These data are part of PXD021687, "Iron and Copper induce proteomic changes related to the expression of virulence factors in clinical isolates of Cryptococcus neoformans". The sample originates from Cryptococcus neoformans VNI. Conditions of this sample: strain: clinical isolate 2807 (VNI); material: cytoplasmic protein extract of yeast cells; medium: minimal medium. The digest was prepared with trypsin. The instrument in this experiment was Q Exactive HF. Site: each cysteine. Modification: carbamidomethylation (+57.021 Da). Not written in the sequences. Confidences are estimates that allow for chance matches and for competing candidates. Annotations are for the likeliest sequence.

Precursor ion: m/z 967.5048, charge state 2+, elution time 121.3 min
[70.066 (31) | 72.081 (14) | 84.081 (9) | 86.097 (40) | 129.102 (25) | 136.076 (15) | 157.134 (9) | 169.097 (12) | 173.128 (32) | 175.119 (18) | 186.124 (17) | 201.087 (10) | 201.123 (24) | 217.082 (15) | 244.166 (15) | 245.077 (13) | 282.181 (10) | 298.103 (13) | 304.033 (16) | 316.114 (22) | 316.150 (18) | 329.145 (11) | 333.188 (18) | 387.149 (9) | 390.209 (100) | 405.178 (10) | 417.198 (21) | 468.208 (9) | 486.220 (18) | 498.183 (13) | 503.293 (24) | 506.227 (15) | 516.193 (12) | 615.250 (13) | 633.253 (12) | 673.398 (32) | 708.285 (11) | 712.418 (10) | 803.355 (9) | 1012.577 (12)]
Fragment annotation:
y1: 175.119
y3: 333.188
y4: 390.209
y5: 503.293
y7: 673.398
y10: 1012.577
b2: 201.123
b3: 316.150
b4: 417.198
b7: 708.285
b5-H2O: 486.220
b6-H2O: 633.253
b8-H2O: 803.355
a2: 173.128
int DT: 217.082
int SM(ox)GL: 405.178
imm(P): 70.066
imm(L/I): 86.097
Putative peptide: SIDTSM(ox)GLTPLEGLLGGTR [90%]
Precursor error: +6.4 ppm
Protein match: Probable acetate kinase (CNAG_06432, J9W3A6)
Position in protein: 235-253
Stretches of unproven order: S1-I2, S5-G7, L8-T9, P10-E12, G13-L14, G17-T18